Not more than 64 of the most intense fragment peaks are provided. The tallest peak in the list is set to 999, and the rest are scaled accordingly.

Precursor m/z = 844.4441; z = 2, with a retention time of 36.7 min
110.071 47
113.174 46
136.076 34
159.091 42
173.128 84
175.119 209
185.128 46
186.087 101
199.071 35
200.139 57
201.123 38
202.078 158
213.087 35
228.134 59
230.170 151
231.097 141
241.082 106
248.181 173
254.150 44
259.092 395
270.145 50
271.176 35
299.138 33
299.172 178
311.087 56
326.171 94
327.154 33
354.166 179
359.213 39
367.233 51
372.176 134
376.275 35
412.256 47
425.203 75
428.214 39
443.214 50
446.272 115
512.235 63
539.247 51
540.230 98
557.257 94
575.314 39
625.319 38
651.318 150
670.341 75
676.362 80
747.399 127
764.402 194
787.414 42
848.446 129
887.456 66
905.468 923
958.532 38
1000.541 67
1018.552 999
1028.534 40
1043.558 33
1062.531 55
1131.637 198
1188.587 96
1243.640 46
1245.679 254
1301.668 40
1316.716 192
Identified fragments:
mz,ion
175.119,y1 +R
446.272,y4 +SAI
575.314,y5 +E
676.362,y6 +T
747.399,y7 +A
848.446,y8 +T
905.468,y9 +G
1018.552,y10 +I
1131.637,y11 +I
1245.679,y12 +N
1316.716,y13 +A
259.092,b2 +EE
372.176,b3 +I
443.214,b4 +A
557.257,b5 +N
670.341,b6 +I
271.176,y2-NH3
887.456,y9-H2O
1000.541,y10-H2O
241.082,b2-H2O
354.166,b3-H2O
425.203,b4-H2O
539.247,b5-H2O
540.230,b5-NH3
231.097,a2
185.128,internal-IA
186.087,internal-AN
200.139,internal-NI-CO
228.134,internal-NI
299.172,internal-IAN
412.256,internal-IANI
428.214,internal-EIAN
ID: EEIANIIGTATESAIR [high, 99%]
Elemental formula: C71H122N20O27
Calculated monoisotopic mass: 1686.8788 Da
Precursor error: -3.1 ppm
Explained intensity: 72%
Order taken from the database: S13-I15

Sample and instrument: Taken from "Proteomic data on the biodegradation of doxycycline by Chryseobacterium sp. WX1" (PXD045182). The biological material was derived from Chryseobacterium sp. P567. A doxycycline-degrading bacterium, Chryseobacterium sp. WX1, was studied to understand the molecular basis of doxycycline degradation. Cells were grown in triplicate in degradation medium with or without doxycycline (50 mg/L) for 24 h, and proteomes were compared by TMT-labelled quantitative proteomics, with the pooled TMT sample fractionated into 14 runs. Recorded for this sample: strain: WX1; material: cells; time: 24 h; medium: doxycycline degradation medium. Protein cleavage by trypsin. Run on Orbitrap Exploris 480, fragmented with HCD.